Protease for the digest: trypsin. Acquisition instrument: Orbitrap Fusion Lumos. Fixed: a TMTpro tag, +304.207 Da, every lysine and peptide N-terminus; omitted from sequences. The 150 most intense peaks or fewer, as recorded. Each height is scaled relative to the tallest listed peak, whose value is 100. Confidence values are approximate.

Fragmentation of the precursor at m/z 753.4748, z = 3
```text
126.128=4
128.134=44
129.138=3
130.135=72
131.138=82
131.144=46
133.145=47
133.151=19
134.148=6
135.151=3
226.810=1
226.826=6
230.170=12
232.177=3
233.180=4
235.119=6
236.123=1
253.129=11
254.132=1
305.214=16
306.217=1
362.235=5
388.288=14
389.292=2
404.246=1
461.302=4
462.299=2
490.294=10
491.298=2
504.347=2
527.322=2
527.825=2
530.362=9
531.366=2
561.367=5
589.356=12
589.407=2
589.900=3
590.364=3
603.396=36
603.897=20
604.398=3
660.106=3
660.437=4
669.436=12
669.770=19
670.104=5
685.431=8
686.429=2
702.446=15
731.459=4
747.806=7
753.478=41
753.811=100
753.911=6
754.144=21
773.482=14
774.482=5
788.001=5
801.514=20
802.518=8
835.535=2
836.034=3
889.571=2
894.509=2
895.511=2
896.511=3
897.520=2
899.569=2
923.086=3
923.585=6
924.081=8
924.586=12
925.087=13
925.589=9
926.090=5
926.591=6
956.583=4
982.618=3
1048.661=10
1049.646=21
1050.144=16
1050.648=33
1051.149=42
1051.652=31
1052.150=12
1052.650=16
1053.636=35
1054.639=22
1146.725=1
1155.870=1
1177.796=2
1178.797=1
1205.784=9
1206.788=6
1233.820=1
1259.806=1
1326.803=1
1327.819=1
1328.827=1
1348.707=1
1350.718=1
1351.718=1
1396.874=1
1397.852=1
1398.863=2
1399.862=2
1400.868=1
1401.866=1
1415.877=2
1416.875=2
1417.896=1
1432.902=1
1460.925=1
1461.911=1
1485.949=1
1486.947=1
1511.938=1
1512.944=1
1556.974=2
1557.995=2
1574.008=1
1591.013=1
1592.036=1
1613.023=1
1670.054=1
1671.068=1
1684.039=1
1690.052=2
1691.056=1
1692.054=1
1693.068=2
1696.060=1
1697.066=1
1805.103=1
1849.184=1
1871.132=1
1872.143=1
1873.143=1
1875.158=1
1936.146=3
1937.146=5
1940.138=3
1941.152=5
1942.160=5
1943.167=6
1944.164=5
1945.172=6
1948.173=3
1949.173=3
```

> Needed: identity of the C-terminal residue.
H, histidine.

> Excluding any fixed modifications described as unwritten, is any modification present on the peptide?
Negative.

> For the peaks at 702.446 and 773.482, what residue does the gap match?
Difference 71.036, in line with alanine (A) (residue mass 71.037).

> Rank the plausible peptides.
GQVLAKPGTIKPH
How sure: 0.99
Also possible: none close

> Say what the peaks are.
m/z 753.811: p 3+ isotope
m/z 131.138: tag reporter
m/z 130.135: tag reporter
m/z 133.145: tag reporter
m/z 131.144: tag reporter
m/z 128.134: tag reporter
m/z 753.478: p 3+
m/z 603.396: b6 2+
m/z 1053.636: y7
m/z 1054.639: y7 isotope
m/z 754.144: p 3+ 2nd isotope
m/z 801.514: int PGTIK
m/z 603.897: b6 2+ isotope
m/z 133.151: tag reporter
m/z 305.214: whole tag
m/z 702.446: b4
m/z 773.482: b5
m/z 253.129: y2
m/z 490.294: b2
m/z 1205.784: b6
m/z 685.431: y3
m/z 802.518: int PGTIK isotope
m/z 747.806: p-NH3 3+
m/z 134.148: tag reporter
m/z 235.119: y2-H2O
m/z 1206.788: b6 isotope
m/z 774.482: b5 isotope
m/z 362.235: b1
m/z 561.367: a3
m/z 956.583: y6
m/z 126.128: tag reporter
m/z 129.138: tag reporter
m/z 135.151: tag reporter
m/z 836.034: y10 2+ isotope
m/z 604.398: b6 2+ 2nd isotope
m/z 462.299: a2
m/z 1556.974: y9
m/z 527.322: y7 2+
m/z 686.429: y3 isotope
m/z 899.569: y5
m/z 527.825: y7 2+ isotope
m/z 491.298: b2 isotope
m/z 1177.796: a6
m/z 835.535: y10 2+
m/z 1485.949: y8
m/z 1486.947: y8 isotope
m/z 1670.054: y10
m/z 306.217: whole tag isotope
m/z 1671.068: y10 isotope
m/z 254.132: y2 isotope
m/z 1178.797: a6 isotope
m/z 236.123: y2-H2O isotope

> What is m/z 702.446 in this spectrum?
m/z: 702.446 | Ion: b4 | Description: the first 4 residues (GQVL), charge 1+